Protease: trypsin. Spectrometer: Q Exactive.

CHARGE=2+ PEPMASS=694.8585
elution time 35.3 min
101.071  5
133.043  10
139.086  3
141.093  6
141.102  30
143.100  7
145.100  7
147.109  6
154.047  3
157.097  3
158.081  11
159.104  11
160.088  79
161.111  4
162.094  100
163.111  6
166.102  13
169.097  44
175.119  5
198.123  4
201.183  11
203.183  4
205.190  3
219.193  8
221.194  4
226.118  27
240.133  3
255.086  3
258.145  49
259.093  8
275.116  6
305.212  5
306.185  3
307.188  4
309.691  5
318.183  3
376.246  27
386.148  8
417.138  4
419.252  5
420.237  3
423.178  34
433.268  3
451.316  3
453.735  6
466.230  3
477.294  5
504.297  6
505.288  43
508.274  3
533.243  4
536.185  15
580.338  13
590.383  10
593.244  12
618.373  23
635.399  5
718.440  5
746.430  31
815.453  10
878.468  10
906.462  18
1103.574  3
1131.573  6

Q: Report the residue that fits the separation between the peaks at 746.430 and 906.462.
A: Delta = 160.032; match: cysteine (C) with carbamidomethylation (residue mass 160.031).

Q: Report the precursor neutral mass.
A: 1387.702 Da [(m/z − 1.00728) × 2].

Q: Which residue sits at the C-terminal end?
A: Alanine, symbol A.

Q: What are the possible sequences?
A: (+304.21)-AELQC(+57.02)PQPAA
Probability: 99%
Alternatives: none

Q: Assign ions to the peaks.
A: 258.145 y3, 376.246 b1, 505.288 b2, 618.373 b3, 746.430 b4, 906.462 b5, 1131.573 b7, 240.133 y3-H2O, 466.230 y5-NH3, 477.294 a2, 590.383 a3, 718.440 a4, 878.468 a5, 1103.574 a7, 386.148 QC(+57.02)P internal, 101.071 immonium Q, 133.043 immonium C(cam), 305.212 cleaved tag

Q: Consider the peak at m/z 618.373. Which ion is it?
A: The peak at m/z 618.373 is b3: the first 3 residues (AEL), charge 1+.

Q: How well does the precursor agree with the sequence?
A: From the calculated m/z, 694.8609, an error of -3.5 ppm follows.